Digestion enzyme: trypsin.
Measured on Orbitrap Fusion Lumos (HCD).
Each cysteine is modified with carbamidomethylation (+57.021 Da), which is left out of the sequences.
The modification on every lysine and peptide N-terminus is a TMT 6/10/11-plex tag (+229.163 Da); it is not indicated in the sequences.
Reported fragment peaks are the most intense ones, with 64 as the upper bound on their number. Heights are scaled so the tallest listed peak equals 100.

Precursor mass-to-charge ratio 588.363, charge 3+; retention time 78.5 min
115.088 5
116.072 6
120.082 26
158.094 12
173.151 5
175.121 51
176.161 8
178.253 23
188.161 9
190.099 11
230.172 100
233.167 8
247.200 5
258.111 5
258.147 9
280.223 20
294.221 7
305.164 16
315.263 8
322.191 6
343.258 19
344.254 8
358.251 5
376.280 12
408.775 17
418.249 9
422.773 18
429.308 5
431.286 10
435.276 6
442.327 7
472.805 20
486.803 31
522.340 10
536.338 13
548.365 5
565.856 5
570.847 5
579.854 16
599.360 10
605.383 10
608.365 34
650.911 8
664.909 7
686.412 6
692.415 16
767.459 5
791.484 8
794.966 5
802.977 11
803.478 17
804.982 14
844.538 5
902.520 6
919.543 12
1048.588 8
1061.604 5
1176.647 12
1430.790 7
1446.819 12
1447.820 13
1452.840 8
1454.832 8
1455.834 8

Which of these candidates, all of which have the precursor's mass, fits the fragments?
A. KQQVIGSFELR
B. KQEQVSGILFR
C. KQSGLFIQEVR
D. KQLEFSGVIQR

B
b and y ions matched to peaks: 6 for A, 19 for B, 6 for C and 6 for D.

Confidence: confident
Fragment assignments:
175.121 → y1
322.191 → y2
435.276 → y3
548.365 → y4
605.383 → y5
692.415 → y6
791.484 → y7
919.543 → y8
1048.588 → y9
1176.647 → y10
294.221 → b1^2
358.251 → b2^2
844.538 → b3
422.773 → b3^2
486.803 → b4^2
536.338 → b5^2
579.854 → b6^2
608.365 → b7^2
664.909 → b8^2
158.094 → y1-17
305.164 → y2-17
418.249 → y3-17
902.520 → y8-17
570.847 → b6-18^2
599.360 → b7-18^2
258.111 → int. QE
258.147 → int. SGI
120.082 → imm. F
230.172 → intact tag